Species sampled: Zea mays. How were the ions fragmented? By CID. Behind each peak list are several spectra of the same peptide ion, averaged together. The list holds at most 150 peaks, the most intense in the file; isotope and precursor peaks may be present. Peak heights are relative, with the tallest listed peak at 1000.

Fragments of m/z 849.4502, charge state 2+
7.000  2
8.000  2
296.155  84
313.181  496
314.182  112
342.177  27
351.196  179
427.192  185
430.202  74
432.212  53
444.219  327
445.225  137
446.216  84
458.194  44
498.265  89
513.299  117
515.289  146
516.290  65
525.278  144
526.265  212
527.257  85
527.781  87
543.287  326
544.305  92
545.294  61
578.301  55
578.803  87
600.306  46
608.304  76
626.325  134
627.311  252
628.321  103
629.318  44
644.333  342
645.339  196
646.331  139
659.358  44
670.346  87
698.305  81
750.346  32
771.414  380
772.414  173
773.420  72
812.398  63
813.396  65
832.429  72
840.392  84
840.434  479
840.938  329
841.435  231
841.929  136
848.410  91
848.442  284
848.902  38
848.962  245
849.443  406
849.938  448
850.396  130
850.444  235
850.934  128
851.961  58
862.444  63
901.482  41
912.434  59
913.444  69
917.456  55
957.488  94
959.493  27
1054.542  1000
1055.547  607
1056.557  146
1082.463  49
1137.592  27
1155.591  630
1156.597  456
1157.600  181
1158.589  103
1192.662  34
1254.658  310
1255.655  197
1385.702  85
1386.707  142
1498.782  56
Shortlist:
- QALMVTPWPTTDLPK | 99%
Modified residues: none | Monoisotopic mass: 1696.8858 Da | Explained intensity: 79% | Residues whose order the peaks leave open: Q1-A2, P9-K15
Fragment matches: 1054.542 is y(9)+ | 1155.591 is y(10)+ | 1055.547 is y(9)+ isotope | 313.181 is b(3)+ | 840.434 is prec-H2O++ | 1156.597 is y(10)+ isotope | 849.938 is prec++ isotope | 849.443 is prec++ | 771.414 is y(7)+ | 644.333 is b(6)+ | 840.938 is prec-H2O++ isotope | 444.219 is b(4)+ | 543.287 is b(5)+ | 1254.658 is y(11)+ | 627.311 is b(6)-NH3+ | 850.444 is prec++ 2nd isotope | 841.435 is prec-H2O++ 2nd isotope | 526.265 is b(5)-NH3+ | 1255.655 is y(11)+ isotope | 645.339 is b(6)+ isotope | 427.192 is b(4)-NH3+ | 1157.600 is y(10)+ 2nd isotope | 772.414 is y(7)+ isotope | 515.289 is a(5)+ | 1056.557 is y(9)+ 2nd isotope | 525.278 is b(5)-H2O+ | 1386.707 is y(12)+ isotope | 646.331 is b(6)+ 2nd isotope | 445.225 is b(4)+ isotope | 841.929 is prec-H2O++ 3rd isotope | 626.325 is b(6)-H2O+ | 850.934 is prec++ 3rd isotope | 314.182 is b(3)+ isotope | 628.321 is b(6)-NH3+ isotope | 1158.589 is y(10)+ 3rd isotope | 957.488 is y(8)+ | 527.781 is y(9)++ | 1385.702 is y(12)+ | 296.155 is b(3)-NH3+ | 698.305 is internal PWPTTD | 773.420 is y(7)+ 2nd isotope | 516.290 is a(5)+ isotope | 1498.782 is y(13)+ | 578.301 is y(10)++ | 629.318 is b(6)-NH3+ 2nd isotope | 1137.592 is y(10)-H2O+